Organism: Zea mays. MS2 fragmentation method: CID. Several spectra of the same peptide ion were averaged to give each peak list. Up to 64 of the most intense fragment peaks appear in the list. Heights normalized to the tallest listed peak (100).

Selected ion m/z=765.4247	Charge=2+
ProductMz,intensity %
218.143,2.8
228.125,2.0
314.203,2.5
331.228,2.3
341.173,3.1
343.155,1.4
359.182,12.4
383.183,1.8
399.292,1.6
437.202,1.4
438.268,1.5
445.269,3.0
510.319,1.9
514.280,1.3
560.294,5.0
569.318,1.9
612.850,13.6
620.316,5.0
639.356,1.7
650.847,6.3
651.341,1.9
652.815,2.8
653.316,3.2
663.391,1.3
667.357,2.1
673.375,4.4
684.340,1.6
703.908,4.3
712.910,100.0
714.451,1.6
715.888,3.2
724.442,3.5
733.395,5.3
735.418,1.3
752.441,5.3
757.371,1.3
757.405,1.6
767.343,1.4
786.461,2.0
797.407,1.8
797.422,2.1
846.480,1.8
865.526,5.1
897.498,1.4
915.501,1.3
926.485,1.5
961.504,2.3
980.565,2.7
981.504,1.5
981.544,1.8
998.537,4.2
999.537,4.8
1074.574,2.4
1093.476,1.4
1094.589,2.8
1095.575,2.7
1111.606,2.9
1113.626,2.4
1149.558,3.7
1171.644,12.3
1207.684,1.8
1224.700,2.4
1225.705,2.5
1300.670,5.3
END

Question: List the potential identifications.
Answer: TKEPLDLLGSSEIK
Certainty: very high

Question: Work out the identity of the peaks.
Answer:
mz,ion
620.316,y6
733.395,y7
846.480,y8
961.504,y9
1074.574,y10
1171.644,y11
1300.670,y12
650.847,y12^2
359.182,b3
569.318,b5
684.340,b6
797.422,b7
341.173,b3-H2O
651.341,y12^2+i

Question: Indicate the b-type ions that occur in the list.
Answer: b3, b5, b6 and b7.

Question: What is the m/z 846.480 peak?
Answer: m/z 846.480 represents y8, namely the last 8 residues (LLGSSEIK), charge 1+.